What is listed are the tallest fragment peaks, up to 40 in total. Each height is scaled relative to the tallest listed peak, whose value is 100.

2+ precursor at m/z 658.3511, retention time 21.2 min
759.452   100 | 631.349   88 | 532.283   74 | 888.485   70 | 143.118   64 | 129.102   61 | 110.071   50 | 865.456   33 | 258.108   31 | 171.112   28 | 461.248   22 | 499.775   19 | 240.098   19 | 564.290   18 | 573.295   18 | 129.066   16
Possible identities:
* GLEQEKVAAQSR (99%)
Modifications: none
Elemental formula: C54H94N18O20
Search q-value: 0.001
Protein: Uncharacterized protein (DPMN_188460, A0A9D4DSG4)
Protein positions: 68-79
Fragment assignments:
759.452   100 [y7] | 631.349   88 [y6] | 532.283   74 [y5] | 888.485   70 [y8] | 143.118   64 [a2] | 129.102   61 [?] | 110.071   50 [?] | 865.456   33 [?] | 258.108   31 [internal EQ] | 171.112   28 [b2] | 461.248   22 [y4] | 499.775   19 [y9-H2O²⁺] | 240.098   19 [internal EQ-H2O] | 564.290   18 [y10-H2O²⁺] | 573.295   18 [y10²⁺] | 129.066   16 [?]

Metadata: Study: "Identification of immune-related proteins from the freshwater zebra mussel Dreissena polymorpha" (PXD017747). The sample material stems from Dreissena polymorpha. The study looks for immune proteins of the zebra mussel Dreissena polymorpha by exposing pooled hemolymph ex vivo for 4 h to the protozoan Cryptosporidium parvum or to RNA poly I:C (a virus mimic), against unexposed controls. Hemocytes and plasma were analysed separately by label-free shotgun proteomics, with five replicates per condition and compartment. The digesting enzyme was trypsin. MS instrument: Q Exactive HF.